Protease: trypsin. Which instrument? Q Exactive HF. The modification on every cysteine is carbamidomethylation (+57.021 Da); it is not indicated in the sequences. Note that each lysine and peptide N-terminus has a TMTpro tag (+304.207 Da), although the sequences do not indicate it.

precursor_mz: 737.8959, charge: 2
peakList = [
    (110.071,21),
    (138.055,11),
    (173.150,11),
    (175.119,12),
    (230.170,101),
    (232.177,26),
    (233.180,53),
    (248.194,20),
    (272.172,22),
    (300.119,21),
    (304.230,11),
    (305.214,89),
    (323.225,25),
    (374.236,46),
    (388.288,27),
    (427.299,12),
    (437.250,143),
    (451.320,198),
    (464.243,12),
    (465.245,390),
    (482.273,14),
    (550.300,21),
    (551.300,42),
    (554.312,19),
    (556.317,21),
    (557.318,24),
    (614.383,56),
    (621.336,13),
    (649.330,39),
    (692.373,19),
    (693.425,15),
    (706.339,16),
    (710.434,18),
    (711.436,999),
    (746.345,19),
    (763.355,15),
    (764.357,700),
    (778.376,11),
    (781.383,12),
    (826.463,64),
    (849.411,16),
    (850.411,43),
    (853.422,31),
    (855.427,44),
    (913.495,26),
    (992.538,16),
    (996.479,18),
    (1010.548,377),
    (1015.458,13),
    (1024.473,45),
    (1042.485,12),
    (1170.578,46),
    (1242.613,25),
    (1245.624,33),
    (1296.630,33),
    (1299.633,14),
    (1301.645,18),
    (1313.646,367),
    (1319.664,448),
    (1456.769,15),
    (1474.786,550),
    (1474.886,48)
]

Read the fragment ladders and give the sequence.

The precursor, m/z 737.8959 with charge state 2+, has neutral mass 1473.777 Da.

From the C-terminus, the y series, with water plus one proton (19.018) as its origin:
y1 451.320: +432.302 = K(+304.21)
y2 614.383: +163.063 = Y
y3 711.436: +97.053 = P
y4 826.463: +115.027 = D
y5 913.495: +87.032 = S
y6 1010.548: +97.053 = P
From the last y ion to the intact peptide (MH+): 464.24 = C(+57.02) with the terminal +304.21

b ladder (N-terminus first), start = proton (1.007):
b1 465.245: +464.238 = C(+57.02) with the terminal +304.21
b3 649.330: +184.085 = tentatively P + S, order unknown
b4 764.357: +115.027 = D
b6 1024.473: +260.116 = tentatively L/I + M(+15.99), or P + Y, order unknown
Last b ion to MH+ minus water: 432.30 = K(+304.21)

Peptide: CPSDPYK | calculated mass: 1473.778 Da.

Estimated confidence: 99%
Assigned peaks: 300.119: int(PSD); 305.214: whole tag; 437.250: a1; 451.320: y1; 465.245: b1; 614.383: y2; 621.336: a3; 649.330: b3; 693.425: y3-H2O; 711.436: y3; 746.345: b4-H2O; 764.357: b4; 826.463: y4; 913.495: y5; 992.538: y6-H2O; 996.479: a6; 1010.548: y6; 1024.473: b6; 1474.786: prec